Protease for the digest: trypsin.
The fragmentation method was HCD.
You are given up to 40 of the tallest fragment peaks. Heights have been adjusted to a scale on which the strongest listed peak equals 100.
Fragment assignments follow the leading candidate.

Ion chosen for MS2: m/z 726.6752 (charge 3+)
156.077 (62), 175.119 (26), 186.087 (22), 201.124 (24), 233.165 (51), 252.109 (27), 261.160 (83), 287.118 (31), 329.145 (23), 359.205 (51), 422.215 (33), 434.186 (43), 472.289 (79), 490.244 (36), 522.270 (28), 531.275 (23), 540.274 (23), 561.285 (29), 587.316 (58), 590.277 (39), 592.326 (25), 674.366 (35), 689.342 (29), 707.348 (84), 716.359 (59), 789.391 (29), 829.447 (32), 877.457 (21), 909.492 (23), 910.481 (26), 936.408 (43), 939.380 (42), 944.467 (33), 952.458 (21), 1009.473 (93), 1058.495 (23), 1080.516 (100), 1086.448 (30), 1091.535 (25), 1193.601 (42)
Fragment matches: y1+ at 156.077; y2+ at 287.118; y3+ at 434.186; y5+ at 590.277; y6+ at 689.342; y8+ at 936.408; b2+ at 252.109; b4+ at 422.215; b6+ at 592.326; b7+ at 707.348; b9+ at 877.457; b11++ at 540.274; b11-H2O++ at 531.275
Candidate peptides:
1. HNAVGIDLGTTYSC[Carbamidomethyl]VGVFMH | 99%
Modified residues: carbamidomethylation on C14
Molecular formula: C95H144N26O29S2
Calculated mass: 2177.0034 Da
Matched intensity: 30%
Bond coverage: 12 of 19
Termini: one end was not made by the enzyme
Order not fixed by the main ion series: H1-N2, A3-V4, G5-I6, L8-G9, S13-C14, G16-V17